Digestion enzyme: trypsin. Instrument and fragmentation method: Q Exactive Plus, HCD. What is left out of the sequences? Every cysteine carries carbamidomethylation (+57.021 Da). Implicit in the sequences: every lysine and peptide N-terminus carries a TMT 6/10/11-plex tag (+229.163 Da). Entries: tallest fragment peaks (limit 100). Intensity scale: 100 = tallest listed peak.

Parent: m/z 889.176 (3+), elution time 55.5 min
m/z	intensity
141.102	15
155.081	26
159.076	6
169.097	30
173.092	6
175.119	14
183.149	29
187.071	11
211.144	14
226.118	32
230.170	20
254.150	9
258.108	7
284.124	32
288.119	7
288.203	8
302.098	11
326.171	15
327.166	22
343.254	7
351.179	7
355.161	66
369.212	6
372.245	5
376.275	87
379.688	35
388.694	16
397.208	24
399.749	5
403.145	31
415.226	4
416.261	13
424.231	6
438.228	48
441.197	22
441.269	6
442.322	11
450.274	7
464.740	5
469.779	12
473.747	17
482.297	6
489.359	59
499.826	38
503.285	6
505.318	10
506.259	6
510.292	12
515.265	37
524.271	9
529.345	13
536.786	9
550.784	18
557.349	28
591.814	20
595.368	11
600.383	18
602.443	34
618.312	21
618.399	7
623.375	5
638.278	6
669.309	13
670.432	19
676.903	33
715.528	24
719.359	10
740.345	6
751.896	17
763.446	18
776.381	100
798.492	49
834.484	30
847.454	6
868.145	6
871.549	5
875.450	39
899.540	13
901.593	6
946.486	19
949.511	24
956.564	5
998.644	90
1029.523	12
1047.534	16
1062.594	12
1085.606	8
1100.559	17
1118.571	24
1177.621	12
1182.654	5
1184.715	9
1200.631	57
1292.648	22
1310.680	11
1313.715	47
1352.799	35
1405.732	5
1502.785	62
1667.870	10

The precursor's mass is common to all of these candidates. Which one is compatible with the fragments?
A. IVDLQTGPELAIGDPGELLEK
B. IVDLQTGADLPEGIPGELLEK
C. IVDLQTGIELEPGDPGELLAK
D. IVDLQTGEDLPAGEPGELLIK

Answer: D
For the b and y ions, the match counts are 11 for A, 11 for B, 8 for C and 21 for D.

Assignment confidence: very high, 99%
Peak assignments:
  376.28 y1
  489.36 y2
  602.44 y3
  715.53 y4
  901.59 y6
  998.64 y7
  499.83 y7^2+
  1184.72 y9
  1352.80 y11
  676.90 y11^2+
  343.25 b1
  442.32 b2
  557.35 b3
  670.43 b4
  798.49 b5
  899.54 b6
  956.56 b7
  1085.61 b8
  1200.63 b9
  1313.72 b10
  1667.87 b14
  871.55 a6
  226.12 int PAG
  258.11 int AGE
  284.12 int GEP
  288.12 int TGE
  302.10 int GED
  326.17 int DLP
  355.16 int PAGE
  397.21 int DLPA
  403.15 int TGED
  510.29 int PGELL
  623.38 int PGELLI
  230.17 intact tag